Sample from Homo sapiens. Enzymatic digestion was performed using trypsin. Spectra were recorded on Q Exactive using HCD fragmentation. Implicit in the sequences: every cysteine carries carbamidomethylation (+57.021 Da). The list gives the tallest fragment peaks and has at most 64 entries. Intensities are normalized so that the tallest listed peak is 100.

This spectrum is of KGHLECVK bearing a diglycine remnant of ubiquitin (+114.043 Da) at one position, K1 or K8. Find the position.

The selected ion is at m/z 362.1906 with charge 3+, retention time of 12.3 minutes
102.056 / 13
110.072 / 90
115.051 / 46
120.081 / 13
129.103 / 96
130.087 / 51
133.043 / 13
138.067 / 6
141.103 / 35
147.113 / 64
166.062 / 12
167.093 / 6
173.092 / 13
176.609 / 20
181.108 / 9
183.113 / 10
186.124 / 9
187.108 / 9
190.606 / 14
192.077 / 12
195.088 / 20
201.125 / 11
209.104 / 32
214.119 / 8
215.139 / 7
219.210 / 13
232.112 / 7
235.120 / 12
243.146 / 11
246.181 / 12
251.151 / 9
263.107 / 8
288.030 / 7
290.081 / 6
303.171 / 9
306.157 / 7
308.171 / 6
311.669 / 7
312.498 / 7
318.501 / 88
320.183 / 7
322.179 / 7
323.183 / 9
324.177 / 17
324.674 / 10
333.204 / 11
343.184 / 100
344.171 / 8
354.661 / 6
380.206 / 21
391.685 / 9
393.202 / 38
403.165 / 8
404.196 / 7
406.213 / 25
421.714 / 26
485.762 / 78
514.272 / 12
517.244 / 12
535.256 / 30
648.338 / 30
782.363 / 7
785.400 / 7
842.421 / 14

The answer is K1, corresponding to K(gg)GHLECVK. Agreement with y1 at 147.113, y6(2+) at 393.202 and y4 at 535.256 is found for K1 but not for K8.

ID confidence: almost certain, 99%
Matched peaks: Imm-E at 102.056 | Imm-H at 110.072 | y1-18 at 129.103 | y1-17 at 130.087 | Imm-C(cam) at 133.043 | y1 at 147.113 | y2 at 246.181 | int(GHL) at 308.171 | y5(2+) at 324.674 | y6(2+) at 393.202 | int(LEC) at 403.165 | y3 at 406.213 | y7(2+) at 421.714 | y4-18 at 517.244 | y4 at 535.256 | y5 at 648.338 | y6 at 785.400 | y7 at 842.421